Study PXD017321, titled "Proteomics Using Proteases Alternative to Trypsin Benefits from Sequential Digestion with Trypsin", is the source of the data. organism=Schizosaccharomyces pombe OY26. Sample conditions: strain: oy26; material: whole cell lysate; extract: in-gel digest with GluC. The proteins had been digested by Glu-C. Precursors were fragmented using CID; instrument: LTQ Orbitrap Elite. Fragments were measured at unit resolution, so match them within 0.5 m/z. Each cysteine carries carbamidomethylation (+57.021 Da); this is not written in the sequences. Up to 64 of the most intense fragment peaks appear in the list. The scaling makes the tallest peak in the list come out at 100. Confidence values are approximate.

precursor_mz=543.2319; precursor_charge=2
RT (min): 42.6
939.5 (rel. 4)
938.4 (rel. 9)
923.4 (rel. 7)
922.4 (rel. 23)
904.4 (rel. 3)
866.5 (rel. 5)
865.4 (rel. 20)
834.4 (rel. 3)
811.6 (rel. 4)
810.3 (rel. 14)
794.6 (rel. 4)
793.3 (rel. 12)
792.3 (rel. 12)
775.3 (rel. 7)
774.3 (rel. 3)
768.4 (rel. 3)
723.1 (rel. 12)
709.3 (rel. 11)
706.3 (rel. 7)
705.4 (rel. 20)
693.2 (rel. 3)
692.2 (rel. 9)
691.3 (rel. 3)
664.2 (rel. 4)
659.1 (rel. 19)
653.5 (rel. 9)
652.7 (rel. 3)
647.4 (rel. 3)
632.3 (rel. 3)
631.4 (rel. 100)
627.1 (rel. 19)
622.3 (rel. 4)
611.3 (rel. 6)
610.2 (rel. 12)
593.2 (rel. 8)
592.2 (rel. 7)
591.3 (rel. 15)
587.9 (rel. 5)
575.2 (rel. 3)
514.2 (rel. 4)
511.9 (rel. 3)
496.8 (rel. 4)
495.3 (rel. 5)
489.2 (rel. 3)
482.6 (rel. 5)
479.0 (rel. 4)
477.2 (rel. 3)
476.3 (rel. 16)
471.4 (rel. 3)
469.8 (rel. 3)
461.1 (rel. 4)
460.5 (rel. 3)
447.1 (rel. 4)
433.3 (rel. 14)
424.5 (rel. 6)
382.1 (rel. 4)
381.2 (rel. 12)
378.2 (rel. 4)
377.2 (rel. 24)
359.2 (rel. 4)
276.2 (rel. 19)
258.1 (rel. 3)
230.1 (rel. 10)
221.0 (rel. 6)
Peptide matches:
#1 YGCNDVTKE	99%
Elemental formula: C44H68N12O18S | Intensity explained: 53% | Backbone bonds with an ion: 8 of 8 | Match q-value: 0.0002 | Source protein: 1,3-beta-glucanosyltransferase gas5 (gas5, O13692) | Taxon: Schizosaccharomyces pombe | Residues whose order the peaks leave open: none
Peak assignments:
- 221.0: b(2)
- 276.2: y(2)
- 359.2: y(3)-H2O
- 377.2: y(3)
- 378.2: y(3) iso1
- 381.2: b(3)
- 382.1: b(3) iso1
- 433.3: y(7)++
- 476.3: y(4)
- 495.3: b(4)
- 591.3: y(5)
- 593.2: b(5)-NH3
- 610.2: b(5)
- 611.3: b(5) iso1
- 691.3: b(6)-H2O
- 692.2: b(6)-NH3
- 693.2: b(6)-NH3 iso1
- 705.4: y(6)
- 706.3: y(6) iso1
- 709.3: b(6)
- 792.3: b(7)-H2O
- 793.3: b(7)-NH3
- 810.3: b(7)
- 865.4: y(7)
- 866.5: y(7) iso1
- 904.4: y(8)-H2O
- 922.4: y(8)
- 923.4: y(8) iso1
- 938.4: b(8)
- 939.5: b(8) iso1